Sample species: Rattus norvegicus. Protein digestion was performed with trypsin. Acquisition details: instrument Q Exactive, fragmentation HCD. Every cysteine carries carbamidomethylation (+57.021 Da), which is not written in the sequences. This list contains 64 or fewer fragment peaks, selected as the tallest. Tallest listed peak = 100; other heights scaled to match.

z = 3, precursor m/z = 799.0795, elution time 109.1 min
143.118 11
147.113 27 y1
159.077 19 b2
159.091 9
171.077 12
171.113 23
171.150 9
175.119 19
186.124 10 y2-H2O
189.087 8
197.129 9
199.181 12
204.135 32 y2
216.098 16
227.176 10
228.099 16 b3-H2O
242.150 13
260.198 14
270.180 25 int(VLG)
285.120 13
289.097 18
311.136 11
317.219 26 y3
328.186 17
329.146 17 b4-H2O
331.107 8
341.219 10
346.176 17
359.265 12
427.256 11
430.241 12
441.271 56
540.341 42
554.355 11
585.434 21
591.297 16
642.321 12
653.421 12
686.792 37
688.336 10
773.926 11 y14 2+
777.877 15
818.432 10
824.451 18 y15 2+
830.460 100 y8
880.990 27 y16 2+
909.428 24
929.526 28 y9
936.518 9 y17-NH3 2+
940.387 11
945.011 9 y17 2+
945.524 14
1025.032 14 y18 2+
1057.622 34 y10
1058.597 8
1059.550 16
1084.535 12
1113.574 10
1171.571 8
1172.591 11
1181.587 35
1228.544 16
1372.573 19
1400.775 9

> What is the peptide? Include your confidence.
* ASSTCQLTFENVKVPETSVLGK	near certain

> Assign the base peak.
Ion y8 is the peak at m/z 830.460: the last 8 residues (PETSVLGK), charge 1+.

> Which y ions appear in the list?
y1, y2, y3, y8, y9, y10, y14, y15, y16, y17 and y18.

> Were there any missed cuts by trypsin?
1 missed: after K13.

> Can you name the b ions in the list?
b2.